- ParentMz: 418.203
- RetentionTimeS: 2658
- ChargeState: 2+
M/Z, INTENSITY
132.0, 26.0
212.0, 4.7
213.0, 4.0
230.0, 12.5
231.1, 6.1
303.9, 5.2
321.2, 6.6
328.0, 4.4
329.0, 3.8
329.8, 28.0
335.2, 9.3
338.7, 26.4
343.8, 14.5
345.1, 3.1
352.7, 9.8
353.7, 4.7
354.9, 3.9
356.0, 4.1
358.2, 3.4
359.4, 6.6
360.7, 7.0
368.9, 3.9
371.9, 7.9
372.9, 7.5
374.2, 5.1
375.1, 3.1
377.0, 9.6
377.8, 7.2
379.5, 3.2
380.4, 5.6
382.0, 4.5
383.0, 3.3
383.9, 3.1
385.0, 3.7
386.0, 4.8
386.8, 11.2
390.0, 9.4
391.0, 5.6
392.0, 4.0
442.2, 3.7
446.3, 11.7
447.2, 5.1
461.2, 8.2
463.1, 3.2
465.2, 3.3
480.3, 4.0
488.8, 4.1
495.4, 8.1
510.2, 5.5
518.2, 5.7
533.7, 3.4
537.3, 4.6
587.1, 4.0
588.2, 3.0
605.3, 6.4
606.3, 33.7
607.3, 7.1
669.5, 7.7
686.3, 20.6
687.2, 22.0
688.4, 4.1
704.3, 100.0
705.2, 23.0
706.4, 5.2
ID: DNC(+57.02)KSVI, 0.99
Formula: C33H58N10O13S
Calculated monoisotopic mass: 834.3906 Da
From protein: Fatty acid synthase subunit alpha (fas2, Q10289)
Location: 474-480
Taxon: Schizosaccharomyces pombe
Neutral mass: 834.391 Da
Residues whose order the peaks leave open: D1-N2
Fragment ions: y1 (132.0); b2-18 (212.0); b2 (230.0); y2 (231.1); b6^2 (352.7); b3 (390.0); y4 (446.3); b4 (518.2); b5-18 (587.1); b5 (605.3); y5 (606.3); y5 isotope (607.3); b6-18 (686.3); b6-17 (687.2); b6-17 isotope (688.4); b6 (704.3); b6 isotope (705.2)

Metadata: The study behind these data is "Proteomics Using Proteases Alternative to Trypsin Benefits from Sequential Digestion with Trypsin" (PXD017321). Sample species: Schizosaccharomyces pombe OY26. Sample conditions: strain: oy26; material: whole cell lysate; extract: in-gel digest with AspN. The peptides result from digestion with Asp-N. Measured on LTQ Orbitrap Elite (CID). Fragment masses are of low resolution, good to about 0.5 m/z.